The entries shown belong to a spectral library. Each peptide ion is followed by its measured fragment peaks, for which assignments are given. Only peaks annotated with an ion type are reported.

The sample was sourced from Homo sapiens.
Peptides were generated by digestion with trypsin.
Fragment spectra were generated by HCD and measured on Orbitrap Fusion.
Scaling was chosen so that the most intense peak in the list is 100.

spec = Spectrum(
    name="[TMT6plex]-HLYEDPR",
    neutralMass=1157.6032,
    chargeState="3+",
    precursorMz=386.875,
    peaks=[(136.075, 67, "Imm-Y"), (157.109, 3, "y1-H2O"), (158.092, 4, "y1-NH3"), (175.118, 34, "y1"), (184.118, 7, "b1++"), (230.170, 66, "cleaved tag"), (254.162, 3, "y2-H2O"), (255.144, 9, "y2-NH3"), (272.171, 100, "y2"), (339.232, 15, "a1"), (367.228, 64, "b1"), (452.319, 3, "a2"), (480.311, 27, "b2"), (516.238, 2, "y4"), (643.380, 2, "b3")]
)
Assignment confidence: very likely

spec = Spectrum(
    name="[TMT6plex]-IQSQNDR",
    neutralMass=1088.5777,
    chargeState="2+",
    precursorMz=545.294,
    peaks=[(158.092, 18, "y1-NH3"), (175.118, 100, "y1"), (216.097, 8, "internal QS"), (230.169, 76, "cleaved tag"), (273.118, 5, "y2-NH3"), (290.143, 5, "y2"), (315.258, 32, "a1"), (343.252, 30, "b1"), (387.160, 8, "y3-NH3"), (404.189, 5, "y3"), (471.311, 37, "b2"), (536.777, 6, "precursor-NH3++"), (558.338, 21, "b3"), (619.276, 12, "y5"), (686.400, 16, "b4"), (729.323, 4, "y6-H2O"), (747.336, 27, "y6"), (800.440, 7, "b5"), (898.447, 6, "b6-NH3"), (915.467, 26, "b6")]
)
Assignment confidence: near certain

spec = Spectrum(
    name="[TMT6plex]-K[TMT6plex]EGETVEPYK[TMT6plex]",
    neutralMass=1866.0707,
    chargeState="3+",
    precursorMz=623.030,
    peaks=[(136.075, 8, "Imm-Y"), (230.170, 47, "cleaved tag"), (294.218, 4, "b1++"), (318.698, 13, "y3++"), (358.738, 13, "b2++"), (376.275, 42, "y1"), (387.249, 6, "b3++"), (451.770, 39, "b4++"), (493.289, 10, "b5-H2O++"), (502.293, 62, "b5++"), (539.338, 23, "y2"), (542.822, 8, "b6-H2O++"), (551.827, 23, "b6++"), (587.430, 6, "b1"), (616.350, 48, "b7++"), (617.030, 6, "precursor-H2O+++"), (617.361, 11, "precursor-H2O+++ isotope"), (636.390, 100, "y3"), (664.876, 8, "b8++"), (746.408, 5, "b9++"), (747.417, 12, "y4-H2O"), (765.432, 15, "y4"), (847.469, 8, "y5-NH3"), (864.501, 5, "y5"), (874.533, 5, "a4"), (902.527, 10, "b4"), (965.544, 7, "y6"), (1076.583, 7, "y7-H2O"), (1102.648, 8, "b6"), (1231.693, 16, "b7")]
)
Assignment confidence: near certain

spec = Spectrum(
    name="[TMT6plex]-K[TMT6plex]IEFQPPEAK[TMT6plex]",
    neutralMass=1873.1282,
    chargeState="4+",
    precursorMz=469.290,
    peaks=[(120.081, 37, "Imm-F"), (195.113, 9, "internal PP"), (199.109, 4, "internal PE-CO"), (227.103, 6, "internal PE"), (230.170, 52, "cleaved tag"), (294.217, 5, "b1++"), (324.158, 6, "internal PPE"), (337.209, 17, "y4++"), (350.760, 15, "b2++"), (376.275, 53, "y1"), (385.734, 17, "y5++"), (415.282, 100, "b3++"), (447.312, 45, "y2"), (488.815, 61, "b4++"), (514.298, 7, "y7-H2O++"), (544.329, 11, "b5-NH3++"), (552.843, 53, "b5++"), (558.344, 12, "y3-H2O"), (576.356, 27, "y3"), (656.391, 6, "y4-NH3"), (673.409, 42, "y4"), (829.556, 4, "b3")]
)
Assignment confidence: near certain